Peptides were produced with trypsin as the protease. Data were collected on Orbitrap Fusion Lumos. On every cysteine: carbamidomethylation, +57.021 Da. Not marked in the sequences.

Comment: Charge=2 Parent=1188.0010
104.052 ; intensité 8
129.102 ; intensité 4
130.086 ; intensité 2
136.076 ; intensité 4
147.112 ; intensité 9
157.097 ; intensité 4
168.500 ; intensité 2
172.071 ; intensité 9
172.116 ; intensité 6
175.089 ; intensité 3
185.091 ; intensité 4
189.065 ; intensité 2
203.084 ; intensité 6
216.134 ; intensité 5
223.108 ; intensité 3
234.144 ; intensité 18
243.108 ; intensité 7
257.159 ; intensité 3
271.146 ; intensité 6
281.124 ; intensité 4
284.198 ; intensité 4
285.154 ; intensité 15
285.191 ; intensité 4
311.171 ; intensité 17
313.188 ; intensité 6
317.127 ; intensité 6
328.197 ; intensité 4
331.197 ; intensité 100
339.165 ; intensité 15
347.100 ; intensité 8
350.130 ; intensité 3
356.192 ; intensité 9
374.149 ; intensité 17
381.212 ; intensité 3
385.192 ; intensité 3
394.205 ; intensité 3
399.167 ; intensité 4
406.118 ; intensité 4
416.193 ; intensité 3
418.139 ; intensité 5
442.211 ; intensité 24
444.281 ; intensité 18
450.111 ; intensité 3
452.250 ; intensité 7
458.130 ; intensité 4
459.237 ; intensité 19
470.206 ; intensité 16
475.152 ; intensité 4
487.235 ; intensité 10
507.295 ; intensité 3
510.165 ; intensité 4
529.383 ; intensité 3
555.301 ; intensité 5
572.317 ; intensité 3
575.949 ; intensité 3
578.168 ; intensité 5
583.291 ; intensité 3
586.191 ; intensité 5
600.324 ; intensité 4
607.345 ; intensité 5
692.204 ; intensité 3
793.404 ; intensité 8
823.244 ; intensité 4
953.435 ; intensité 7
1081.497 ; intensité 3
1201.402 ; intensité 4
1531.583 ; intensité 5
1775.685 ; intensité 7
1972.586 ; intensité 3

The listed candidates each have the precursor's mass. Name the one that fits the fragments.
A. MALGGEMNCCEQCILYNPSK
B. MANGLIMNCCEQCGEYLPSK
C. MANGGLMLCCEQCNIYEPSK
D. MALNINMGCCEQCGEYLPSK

Result: B, MANGLIMNCCEQCGEYLPSK.

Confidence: very high
Assignments: [(104.052, "imm(M)"), (129.102, "y1-H2O"), (130.086, "y1-NH3"), (136.076, "imm(Y)"), (147.112, "y1"), (157.097, "internal PS-CO"), (172.071, "internal NG"), (175.089, "a2"), (185.091, "internal PS"), (203.084, "b2"), (216.134, "y2-H2O"), (234.144, "y2"), (243.108, "internal ANG"), (284.198, "internal GLI"), (285.154, "internal NGL"), (313.188, "y3-H2O"), (317.127, "b3"), (331.197, "y3"), (347.100, "internal CGE"), (356.192, "internal ANGL"), (374.149, "b4"), (406.118, "internal MNC"), (418.139, "internal CEQ"), (444.281, "y4"), (450.111, "internal CCE"), (459.237, "a5"), (470.206, "b5-NH3"), (487.235, "b5"), (510.165, "internal CGEY"), (572.317, "a6"), (578.168, "internal CCEQ"), (583.291, "b6-NH3"), (600.324, "b6"), (607.345, "y5"), (793.404, "y7"), (953.435, "y8"), (1081.497, "y9"), (1775.685, "y14")]